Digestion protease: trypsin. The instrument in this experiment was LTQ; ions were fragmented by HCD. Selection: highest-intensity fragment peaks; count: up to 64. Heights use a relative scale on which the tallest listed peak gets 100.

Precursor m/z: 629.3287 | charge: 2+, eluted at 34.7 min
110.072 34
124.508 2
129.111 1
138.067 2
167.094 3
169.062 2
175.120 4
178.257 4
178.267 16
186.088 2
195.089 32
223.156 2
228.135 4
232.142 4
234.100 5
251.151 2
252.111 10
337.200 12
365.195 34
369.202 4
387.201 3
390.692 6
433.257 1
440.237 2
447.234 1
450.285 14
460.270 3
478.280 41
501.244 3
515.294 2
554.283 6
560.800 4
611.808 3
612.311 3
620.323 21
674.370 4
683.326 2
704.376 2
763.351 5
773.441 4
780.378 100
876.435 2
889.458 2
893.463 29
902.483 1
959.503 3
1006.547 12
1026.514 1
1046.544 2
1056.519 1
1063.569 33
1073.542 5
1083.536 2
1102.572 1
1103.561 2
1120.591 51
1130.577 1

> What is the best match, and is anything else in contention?
1. HGGLLPENAHGR (confidence 99%)

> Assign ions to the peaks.
110.07 (immonium H), 167.09 (a2+), 175.12 (y1+), 186.09 (int NA), 195.09 (b2+), 228.14 (int GGL), 232.14 (y2+), 234.10 (b3-H2O+), 252.11 (b3+), 337.20 (a4+), 365.20 (b4+), 369.20 (y3+), 390.69 (y7++), 440.24 (y4+), 447.23 (y8++), 450.29 (a5+), 460.27 (b5-H2O+), 478.28 (b5+), 554.28 (y5+), 560.80 (y11++), 620.32 (precursor-H2O++), 683.33 (y6+), 704.38 (b7+), 763.35 (y7-NH3+), 780.38 (y7+), 876.44 (y8-NH3+), 889.46 (b9+), 893.46 (y8+), 1006.55 (y9+), 1026.51 (b10+), 1046.54 (y10-NH3+), 1063.57 (y10+), 1083.54 (b11+), 1102.57 (y11-H2O+), 1103.56 (y11-NH3+), 1120.59 (y11+)